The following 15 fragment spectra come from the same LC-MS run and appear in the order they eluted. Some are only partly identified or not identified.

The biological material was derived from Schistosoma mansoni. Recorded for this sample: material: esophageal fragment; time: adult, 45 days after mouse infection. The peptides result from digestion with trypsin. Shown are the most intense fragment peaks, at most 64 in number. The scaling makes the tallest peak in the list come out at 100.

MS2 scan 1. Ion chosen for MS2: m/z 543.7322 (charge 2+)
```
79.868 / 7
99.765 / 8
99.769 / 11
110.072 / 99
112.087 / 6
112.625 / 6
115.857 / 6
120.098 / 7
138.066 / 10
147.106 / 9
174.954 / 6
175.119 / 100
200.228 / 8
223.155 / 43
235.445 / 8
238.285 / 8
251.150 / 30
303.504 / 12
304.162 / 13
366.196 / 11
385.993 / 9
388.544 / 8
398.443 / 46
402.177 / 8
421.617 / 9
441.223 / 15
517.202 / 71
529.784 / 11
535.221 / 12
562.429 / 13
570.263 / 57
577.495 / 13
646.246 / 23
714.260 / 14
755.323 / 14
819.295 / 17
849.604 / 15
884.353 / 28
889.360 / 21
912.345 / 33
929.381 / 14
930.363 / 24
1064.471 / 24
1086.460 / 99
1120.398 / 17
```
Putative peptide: HLEDEHER with a sodium ion in place of a proton (+21.982 Da); the site is not settled [very likely]
Protein: ATP synthase F1 subunit epsilon (G4VN13)
Matched peaks:
175.119	y1
110.072	H immonium
1086.460	precursor
517.202	b4
570.263	y4
223.155	a2
912.345	b7
251.150	b2
884.353	a7
646.246	b5
819.295	y6-NH3
441.223	y3
304.162	y2
535.221	precursor-NH3++
402.177	b3
112.087	R-NH3 immonium

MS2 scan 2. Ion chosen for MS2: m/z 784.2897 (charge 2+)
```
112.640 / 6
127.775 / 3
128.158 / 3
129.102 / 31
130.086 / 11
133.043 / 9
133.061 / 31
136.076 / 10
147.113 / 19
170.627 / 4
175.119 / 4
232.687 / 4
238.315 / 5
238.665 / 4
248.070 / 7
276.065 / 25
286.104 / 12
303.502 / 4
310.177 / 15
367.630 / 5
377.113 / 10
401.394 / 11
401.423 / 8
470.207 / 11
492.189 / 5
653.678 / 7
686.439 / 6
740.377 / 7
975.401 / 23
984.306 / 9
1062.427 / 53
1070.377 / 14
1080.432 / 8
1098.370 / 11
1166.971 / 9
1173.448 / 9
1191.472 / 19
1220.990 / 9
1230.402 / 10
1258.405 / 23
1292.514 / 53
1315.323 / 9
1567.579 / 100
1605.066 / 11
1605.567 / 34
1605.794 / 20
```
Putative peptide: unidentified

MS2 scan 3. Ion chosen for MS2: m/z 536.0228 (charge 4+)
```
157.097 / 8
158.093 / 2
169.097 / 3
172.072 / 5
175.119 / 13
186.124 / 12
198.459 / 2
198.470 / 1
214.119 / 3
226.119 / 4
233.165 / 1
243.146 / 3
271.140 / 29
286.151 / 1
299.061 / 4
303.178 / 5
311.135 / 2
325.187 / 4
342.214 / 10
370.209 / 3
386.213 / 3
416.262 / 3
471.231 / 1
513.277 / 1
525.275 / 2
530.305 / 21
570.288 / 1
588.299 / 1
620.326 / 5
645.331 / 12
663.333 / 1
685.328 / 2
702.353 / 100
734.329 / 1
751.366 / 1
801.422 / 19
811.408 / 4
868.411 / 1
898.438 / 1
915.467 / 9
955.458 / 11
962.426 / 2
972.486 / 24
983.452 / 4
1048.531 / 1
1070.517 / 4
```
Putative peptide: KQETTYNNIANSRPHPGGR picked at isotope +1 [very likely]
Modifications: none
Cleavages seen: 6 of 18
Protein: Fragile X related 1, frx1 (G4VBN1)
Matched peaks:
175.119	y1
620.326	y6
386.213	y4
962.426	b8-NH3
158.093	y1-NH3
751.366	b6
1048.531	y10
570.288	b5-H2O
734.329	b6-NH3
588.299	b5

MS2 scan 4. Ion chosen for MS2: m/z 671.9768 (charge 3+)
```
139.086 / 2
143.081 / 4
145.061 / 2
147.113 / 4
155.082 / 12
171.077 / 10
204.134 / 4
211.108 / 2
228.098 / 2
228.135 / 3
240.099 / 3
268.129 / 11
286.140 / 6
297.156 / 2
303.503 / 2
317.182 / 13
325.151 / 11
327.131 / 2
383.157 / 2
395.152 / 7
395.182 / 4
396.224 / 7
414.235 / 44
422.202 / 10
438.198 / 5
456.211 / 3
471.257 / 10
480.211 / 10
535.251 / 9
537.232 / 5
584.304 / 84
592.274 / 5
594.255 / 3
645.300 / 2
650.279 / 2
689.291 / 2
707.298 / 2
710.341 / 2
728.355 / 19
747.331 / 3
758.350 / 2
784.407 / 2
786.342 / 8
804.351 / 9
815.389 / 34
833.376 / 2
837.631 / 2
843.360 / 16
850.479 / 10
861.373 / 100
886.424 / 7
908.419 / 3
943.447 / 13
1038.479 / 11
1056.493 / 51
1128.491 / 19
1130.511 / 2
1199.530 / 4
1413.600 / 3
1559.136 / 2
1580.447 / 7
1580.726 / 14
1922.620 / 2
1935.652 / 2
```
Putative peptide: GPP(+15.99)GPP(+15.99)GPDGPP(+15.99)GASGSP(+15.99)GPP(+15.99)GK [likely]
Matched peaks:
861.373	b10
584.304	y6
1056.493	y12
414.235	y4
815.389	y9
728.355	y8
1128.491	b13
843.360	b10-H2O
317.182	y3
943.447	y11
155.082	b2
1038.479	y12-H2O
325.151	b4
268.129	b3
471.257	y5
422.202	b5
171.077	internal P(+15.99)G
480.211	internal PP(+15.99)GPD
535.251	b6
804.351	b9
786.342	b9-H2O
886.424	y10
396.224	y4-H2O
537.232	internal PP(+15.99)GPDG
592.274	b7
438.198	internal P(+15.99)GPP(+15.99)G
143.081	internal P(+15.99)G-CO
147.113	y1
204.134	y2
1199.530	b14
383.157	internal P(+15.99)GPD
833.376	a10
297.156	a4
145.061	internal SG
327.131	internal GPDG
211.108	internal PP(+15.99)
710.341	y8-H2O

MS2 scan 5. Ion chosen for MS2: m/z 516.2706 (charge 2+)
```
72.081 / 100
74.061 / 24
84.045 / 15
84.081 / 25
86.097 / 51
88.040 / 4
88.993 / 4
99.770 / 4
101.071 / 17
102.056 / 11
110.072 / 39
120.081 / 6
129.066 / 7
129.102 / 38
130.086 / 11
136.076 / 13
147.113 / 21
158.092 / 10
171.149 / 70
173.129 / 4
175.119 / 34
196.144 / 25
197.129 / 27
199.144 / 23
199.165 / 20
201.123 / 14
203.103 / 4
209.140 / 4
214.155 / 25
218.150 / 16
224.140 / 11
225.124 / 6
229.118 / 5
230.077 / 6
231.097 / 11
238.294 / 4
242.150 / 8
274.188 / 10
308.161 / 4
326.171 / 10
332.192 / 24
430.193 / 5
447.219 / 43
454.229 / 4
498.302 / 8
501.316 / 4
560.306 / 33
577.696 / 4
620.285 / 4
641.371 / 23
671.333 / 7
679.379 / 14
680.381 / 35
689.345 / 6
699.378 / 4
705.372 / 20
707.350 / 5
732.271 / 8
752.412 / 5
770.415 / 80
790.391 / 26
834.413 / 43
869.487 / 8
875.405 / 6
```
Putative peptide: QLTELN(+0.98)NAK [very likely]
Modifications: deamidation on N6
Cleavages seen: 7 of 8
Matched peaks:
86.097	L/I immonium
447.219	y4
129.102	y1-H2O
560.306	y5
790.391	y7
84.081	K-NH3 immonium
214.155	a2
74.061	T immonium
332.192	y3
147.113	y1
101.071	a1
218.150	y2
84.045	E-H2O immonium
201.123	y2-NH3
130.086	y1-NH3
102.056	E immonium
224.140	b2-H2O
326.171	b3-NH3
242.150	b2
671.333	y6-H2O
225.124	b2-NH3
689.345	y6
430.193	y4-NH3
454.229	b4-H2O

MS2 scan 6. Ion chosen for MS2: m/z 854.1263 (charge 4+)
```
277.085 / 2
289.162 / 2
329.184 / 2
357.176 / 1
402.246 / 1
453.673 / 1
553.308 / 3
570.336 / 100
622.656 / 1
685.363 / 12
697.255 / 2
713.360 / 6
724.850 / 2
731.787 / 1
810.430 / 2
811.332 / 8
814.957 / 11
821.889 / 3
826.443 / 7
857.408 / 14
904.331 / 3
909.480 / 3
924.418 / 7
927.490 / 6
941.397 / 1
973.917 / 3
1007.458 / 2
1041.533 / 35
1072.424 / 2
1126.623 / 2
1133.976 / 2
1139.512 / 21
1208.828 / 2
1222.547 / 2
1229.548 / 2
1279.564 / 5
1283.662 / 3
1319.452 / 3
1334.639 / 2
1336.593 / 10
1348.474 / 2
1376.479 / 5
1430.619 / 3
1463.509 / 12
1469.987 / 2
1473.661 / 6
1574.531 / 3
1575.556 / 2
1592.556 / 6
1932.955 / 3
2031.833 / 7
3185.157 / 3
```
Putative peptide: STGS(+79.97)RLELTNIESGGGADDHGGGGGGHGDDPALNR [toss-up]; alternatively S(+79.97)TGSRLELTNIESGGGADDHGGGGGGHGDDPALNR [long shot]; alternatively ST(+79.97)GSRLELTNIESGGGADDHGGGGGGHGDDPALNR [long shot]
The doubt is over which residue is modified.
Protein: Anion exchange protein (G4VMR3)
Matched peaks for the leading candidate:
570.336	y5
1041.533	b10-H3PO4
1139.512	b10
857.408	y8
685.363	y6
1336.593	y15
811.332	b7
826.443	b8-H3PO4
924.418	b8
713.360	b7-H3PO4
927.490	b9-H3PO4
1473.661	y16
1279.564	y14
553.308	y5-NH3
1283.662	b12-H3PO4
1072.424	y24-H2O++
1222.547	y13
289.162	y2
329.184	internal LTN
1007.458	b9-H2O
402.246	y3
357.176	b7-H3PO4++

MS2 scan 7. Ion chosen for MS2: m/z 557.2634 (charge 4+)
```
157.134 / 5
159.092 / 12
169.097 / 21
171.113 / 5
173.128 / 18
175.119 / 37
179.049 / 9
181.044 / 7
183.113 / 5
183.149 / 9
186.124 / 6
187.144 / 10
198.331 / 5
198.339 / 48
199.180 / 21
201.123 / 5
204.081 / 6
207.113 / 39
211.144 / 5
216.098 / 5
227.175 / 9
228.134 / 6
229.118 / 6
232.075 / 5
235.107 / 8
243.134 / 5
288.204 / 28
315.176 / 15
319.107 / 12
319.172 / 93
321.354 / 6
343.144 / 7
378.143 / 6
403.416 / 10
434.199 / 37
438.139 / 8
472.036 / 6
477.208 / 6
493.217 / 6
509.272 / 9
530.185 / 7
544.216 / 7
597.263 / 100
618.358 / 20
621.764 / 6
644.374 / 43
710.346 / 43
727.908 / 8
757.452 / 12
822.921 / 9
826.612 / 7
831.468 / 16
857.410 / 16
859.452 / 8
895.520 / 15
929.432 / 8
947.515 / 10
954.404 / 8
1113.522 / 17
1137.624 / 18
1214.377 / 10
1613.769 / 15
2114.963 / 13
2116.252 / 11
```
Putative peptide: AYN(+0.98)GHSSHVTNVTFLYDGSR [very likely]
Modifications: deamidation on N3
Cleavages seen: 9 of 19
Matched peaks:
597.263	y5
319.172	y3
710.346	y6
207.113	a2
175.119	y1
434.199	y4
857.410	y7
954.404	b9
235.107	b2
544.216	b5

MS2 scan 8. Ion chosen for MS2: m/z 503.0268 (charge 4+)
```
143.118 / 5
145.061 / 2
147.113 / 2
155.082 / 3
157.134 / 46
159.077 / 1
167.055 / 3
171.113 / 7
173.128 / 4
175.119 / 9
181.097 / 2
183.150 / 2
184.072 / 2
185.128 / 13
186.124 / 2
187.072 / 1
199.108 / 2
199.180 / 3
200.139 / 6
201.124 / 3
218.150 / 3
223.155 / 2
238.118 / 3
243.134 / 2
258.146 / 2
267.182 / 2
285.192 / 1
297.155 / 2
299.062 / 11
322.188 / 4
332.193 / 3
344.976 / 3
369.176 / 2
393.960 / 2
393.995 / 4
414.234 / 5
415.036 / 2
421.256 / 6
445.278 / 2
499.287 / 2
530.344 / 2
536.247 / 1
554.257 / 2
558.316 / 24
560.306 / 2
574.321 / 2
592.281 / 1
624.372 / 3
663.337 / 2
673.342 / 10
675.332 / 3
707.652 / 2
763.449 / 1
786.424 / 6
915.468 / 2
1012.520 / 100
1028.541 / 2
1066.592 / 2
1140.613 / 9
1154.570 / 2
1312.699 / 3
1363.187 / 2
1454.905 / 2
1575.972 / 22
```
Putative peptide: AIIGSGPTTAKPEIDHVFR [near certain]
Modifications: none
Cleavages seen: 12 of 18
Protein: Dolichyl-diphosphooligosaccharide--protein glycosyltransferase subunit 2 (G4LWX4)
Matched peaks:
1012.520	y8
157.134	a2
558.316	y4
185.128	b2
673.342	y5
175.119	y1
1140.613	y9
171.113	internal IG
786.424	y6
200.139	internal AK
421.256	y3
143.118	internal IG-CO
322.188	y2
1312.699	y11
155.082	internal GP
199.108	internal PT
181.097	internal PT-H2O
499.287	b6
915.468	y7
258.146	internal IGS
243.134	internal EI
145.061	internal GS

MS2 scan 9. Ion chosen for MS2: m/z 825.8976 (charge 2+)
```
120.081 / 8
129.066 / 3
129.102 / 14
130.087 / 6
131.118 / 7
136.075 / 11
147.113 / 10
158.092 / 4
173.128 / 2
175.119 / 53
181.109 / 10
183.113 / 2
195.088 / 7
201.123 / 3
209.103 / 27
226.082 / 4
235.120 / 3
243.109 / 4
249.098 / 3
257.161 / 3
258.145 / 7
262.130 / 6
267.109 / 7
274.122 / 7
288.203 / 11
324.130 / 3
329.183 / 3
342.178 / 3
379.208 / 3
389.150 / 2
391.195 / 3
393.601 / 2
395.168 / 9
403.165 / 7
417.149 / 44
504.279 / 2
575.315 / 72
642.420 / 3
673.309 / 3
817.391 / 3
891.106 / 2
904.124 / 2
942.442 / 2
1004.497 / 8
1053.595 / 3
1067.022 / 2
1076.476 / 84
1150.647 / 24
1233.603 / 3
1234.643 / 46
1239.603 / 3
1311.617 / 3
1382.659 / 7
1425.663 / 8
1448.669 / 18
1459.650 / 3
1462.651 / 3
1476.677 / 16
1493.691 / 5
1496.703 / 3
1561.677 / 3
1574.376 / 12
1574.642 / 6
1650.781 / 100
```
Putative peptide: HAADLGFQVDALSER and a sodium ion in place of a proton (+21.982 Da), position not fixed by the fragments [toss-up]
Matched peaks:
1650.781	precursor
1076.476	b10
575.315	y5
175.119	y1
1234.643	y11
417.149	b4
209.103	b2
1448.669	a14
1476.677	b14
181.109	a2
1425.663	y13-NH3
120.081	F immonium
262.130	b3-H2O
158.092	y1-NH3
673.309	y6-NH3
817.391	precursor-NH3++
1496.703	y14-NH3
201.123	internal LS
1459.650	b14-NH3
391.195	y3
183.113	internal LS-H2O
504.279	y4
173.128	internal LS-CO

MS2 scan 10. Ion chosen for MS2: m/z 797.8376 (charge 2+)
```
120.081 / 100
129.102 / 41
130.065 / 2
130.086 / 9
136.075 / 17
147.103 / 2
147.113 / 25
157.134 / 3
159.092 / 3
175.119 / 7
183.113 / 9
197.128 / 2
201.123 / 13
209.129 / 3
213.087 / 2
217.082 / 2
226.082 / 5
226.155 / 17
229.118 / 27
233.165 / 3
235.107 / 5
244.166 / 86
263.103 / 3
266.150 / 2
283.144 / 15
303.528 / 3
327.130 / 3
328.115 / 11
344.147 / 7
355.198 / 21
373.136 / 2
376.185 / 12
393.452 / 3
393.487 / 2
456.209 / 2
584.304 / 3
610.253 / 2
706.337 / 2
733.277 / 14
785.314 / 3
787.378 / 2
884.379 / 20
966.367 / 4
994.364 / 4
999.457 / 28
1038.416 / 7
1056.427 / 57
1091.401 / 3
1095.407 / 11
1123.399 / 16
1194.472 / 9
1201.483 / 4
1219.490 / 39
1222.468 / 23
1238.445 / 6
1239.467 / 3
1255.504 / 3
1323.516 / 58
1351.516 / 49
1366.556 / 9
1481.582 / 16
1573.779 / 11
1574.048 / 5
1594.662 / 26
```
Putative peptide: LDFYGDVC(+57.02)TEEPK plus a sodium ion in place of a proton (+21.982 Da), site not determined [very likely]
Protein: Hsp90 co-chaperone (Tebp), putative (A0A3Q0KHL3)
Matched peaks:
120.081	F immonium
244.166	y2
1323.516	a11
1056.427	y9
1351.516	b11
129.102	y1-H2O
1219.490	y10
229.118	b2
1594.662	precursor
147.113	y1
1222.468	b10
355.198	y3-H2O
884.379	y7
136.075	Y immonium
226.155	y2-H2O
1481.582	y12
201.123	a2
376.185	b3
130.086	y1-NH3
1194.472	a10
1366.556	y11
1038.416	y9-H2O
235.107	internal DF-CO
1201.483	y10-H2O
785.314	y6
263.103	internal DF
610.253	y10++

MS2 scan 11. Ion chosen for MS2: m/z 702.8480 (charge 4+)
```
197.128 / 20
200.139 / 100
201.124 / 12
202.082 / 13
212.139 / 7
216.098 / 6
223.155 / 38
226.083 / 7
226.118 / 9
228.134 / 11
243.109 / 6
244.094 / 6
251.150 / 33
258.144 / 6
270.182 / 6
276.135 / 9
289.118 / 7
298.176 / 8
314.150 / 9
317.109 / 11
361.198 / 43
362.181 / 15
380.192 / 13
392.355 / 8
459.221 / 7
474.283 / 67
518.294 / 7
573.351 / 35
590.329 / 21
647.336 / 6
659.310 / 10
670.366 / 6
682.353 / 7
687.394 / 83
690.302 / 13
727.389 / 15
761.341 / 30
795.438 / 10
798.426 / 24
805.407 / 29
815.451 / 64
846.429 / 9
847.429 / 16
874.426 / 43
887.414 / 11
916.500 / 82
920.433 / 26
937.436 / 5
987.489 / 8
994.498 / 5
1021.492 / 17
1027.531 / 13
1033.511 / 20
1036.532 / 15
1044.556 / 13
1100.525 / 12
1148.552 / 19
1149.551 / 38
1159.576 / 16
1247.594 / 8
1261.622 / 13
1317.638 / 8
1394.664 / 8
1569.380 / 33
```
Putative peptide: HIEPLHC(+57.02)VNFSISNDQTQNVLWR picked at isotope +1 [very likely]
Modifications: carbamidomethylation on C7
Cleavages seen: 15 of 22
Protein: Putative platelet-activating factor acetylhydrolase ib (A0A3Q0KHP9)
Matched peaks:
687.394	y5
916.500	y7
474.283	y3
815.451	y6
361.198	y2
223.155	a2
573.351	y4
251.150	b2
798.426	y6-NH3
590.329	b5
1159.576	y9
727.389	b6
362.181	b3-H2O
1044.556	y8
1027.531	y8-NH3
380.192	b3
202.082	internal SN
1100.525	b9
201.124	internal SI
887.414	b7
317.109	internal SND
659.310	b11-NH3++
1247.594	b10
216.098	internal DQ-CO
243.109	internal QN
244.094	internal DQ
670.366	y5-NH3
937.436	b16-H2O++

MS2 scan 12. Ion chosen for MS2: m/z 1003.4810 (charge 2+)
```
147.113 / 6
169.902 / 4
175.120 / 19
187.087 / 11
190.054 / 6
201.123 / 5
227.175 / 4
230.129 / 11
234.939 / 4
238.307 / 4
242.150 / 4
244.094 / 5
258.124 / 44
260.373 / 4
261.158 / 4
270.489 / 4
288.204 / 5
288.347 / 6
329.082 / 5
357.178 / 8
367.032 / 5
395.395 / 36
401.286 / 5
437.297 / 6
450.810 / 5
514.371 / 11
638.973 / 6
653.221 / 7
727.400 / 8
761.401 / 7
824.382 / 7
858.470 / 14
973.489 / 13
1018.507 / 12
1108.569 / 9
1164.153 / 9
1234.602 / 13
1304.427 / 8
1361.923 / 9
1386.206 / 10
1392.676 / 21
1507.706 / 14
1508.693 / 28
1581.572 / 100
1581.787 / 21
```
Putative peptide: AWLQDGTFNDNDN(+0.98)ILIR [likely]; alternatively AWLQDGTFNDN(+0.98)DNILIR [long shot]
The doubt is over which residue is modified.
Matched peaks for the leading candidate:
258.124	b2
1392.676	y12
175.120	y1
1507.706	y13
858.470	y7
1234.602	y10
973.489	y8
230.129	a2
514.371	y4
357.178	internal LQD
727.400	y6-NH3
401.286	y3
288.204	y2

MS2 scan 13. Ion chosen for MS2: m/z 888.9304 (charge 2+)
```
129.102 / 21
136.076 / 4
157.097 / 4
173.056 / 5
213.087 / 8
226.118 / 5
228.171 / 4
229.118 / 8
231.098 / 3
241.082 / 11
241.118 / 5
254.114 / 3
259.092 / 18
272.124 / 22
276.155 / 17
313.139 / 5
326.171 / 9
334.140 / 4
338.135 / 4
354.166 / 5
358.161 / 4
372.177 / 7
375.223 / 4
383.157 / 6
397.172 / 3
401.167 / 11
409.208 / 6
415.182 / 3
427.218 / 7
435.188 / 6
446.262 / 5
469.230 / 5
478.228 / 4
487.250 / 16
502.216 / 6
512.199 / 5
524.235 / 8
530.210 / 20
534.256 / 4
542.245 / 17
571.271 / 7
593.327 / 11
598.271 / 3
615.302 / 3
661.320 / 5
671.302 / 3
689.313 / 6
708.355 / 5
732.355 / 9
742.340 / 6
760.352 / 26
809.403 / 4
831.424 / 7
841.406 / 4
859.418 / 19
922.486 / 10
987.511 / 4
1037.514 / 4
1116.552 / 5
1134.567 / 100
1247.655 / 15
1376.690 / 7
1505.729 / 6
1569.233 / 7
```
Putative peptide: DGVEELPDLTDFAVKE [likely]
Matched peaks:
1134.567	y10
272.124	b3
129.102	internal GV-CO
530.210	b5
259.092	internal EE
276.155	y2
542.245	internal PDLTD
1247.655	y11
593.327	y5
401.167	b4
241.082	internal EE-H2O
922.486	y8
326.171	internal LPD
229.118	internal VE
213.087	internal PD
831.424	y15++
427.218	internal PDLT
1376.690	y12
372.177	internal EEL
1505.729	y13
383.157	b4-H2O
502.216	a5
689.313	internal PDLTDF
435.188	internal TDFA
354.166	internal EEL-H2O
173.056	b2
708.355	y6
446.262	y4
1116.552	y10-H2O
512.199	b5-H2O
469.230	internal EELP
157.097	internal GV
358.161	internal VEE
809.403	y7
375.223	y3
334.140	internal DFA
1037.514	y9
228.171	internal VK
415.182	internal GVEE
254.114	b3-H2O
231.098	internal EE-CO

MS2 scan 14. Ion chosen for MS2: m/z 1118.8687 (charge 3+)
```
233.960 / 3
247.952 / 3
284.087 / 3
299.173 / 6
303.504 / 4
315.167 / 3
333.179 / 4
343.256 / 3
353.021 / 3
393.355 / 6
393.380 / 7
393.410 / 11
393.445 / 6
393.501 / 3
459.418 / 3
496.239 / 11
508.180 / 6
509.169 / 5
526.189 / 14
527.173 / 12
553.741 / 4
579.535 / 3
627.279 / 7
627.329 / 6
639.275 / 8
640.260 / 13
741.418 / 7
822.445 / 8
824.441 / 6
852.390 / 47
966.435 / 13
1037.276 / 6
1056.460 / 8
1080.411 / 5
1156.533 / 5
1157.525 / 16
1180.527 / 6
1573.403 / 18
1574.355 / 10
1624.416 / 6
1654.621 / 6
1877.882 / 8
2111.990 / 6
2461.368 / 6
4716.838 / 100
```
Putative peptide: LANLTAVAAAESC(+57.02)FNNANLDLDVNPQMYEGK picked at isotope +1 [toss-up]
Matched peaks:
852.390	y7
966.435	y8
496.239	y4
627.279	y5
299.173	b3
1180.527	y10
333.179	y3
315.167	y3-H2O

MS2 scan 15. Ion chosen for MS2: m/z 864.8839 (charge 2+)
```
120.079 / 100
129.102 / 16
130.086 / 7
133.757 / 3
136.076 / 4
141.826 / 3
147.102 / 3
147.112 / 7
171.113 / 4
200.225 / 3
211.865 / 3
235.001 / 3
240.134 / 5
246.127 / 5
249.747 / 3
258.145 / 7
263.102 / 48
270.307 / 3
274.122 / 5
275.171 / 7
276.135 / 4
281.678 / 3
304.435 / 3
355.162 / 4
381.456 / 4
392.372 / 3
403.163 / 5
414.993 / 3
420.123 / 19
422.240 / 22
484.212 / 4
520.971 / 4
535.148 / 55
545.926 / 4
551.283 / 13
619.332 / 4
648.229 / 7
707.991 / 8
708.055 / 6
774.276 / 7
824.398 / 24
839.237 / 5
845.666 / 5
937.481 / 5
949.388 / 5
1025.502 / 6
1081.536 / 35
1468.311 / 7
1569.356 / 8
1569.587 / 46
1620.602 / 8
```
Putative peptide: C(+39.99)EFDLGSIC(+57.02)IEFQK [likely]
Matched peaks:
120.079	F immonium
535.148	b4
263.102	internal FD
1081.536	y9
824.398	y6
422.240	y3
420.123	b3
129.102	y1-H2O
551.283	y4
774.276	b7-H2O
275.171	y2
258.145	y2-NH3
648.229	b5
147.112	y1
130.086	y1-NH3
937.481	y7
274.122	internal IC(+57.02)
403.163	internal C(+57.02)IE
246.127	internal IC(+57.02)-CO
171.113	internal LG
276.135	internal FQ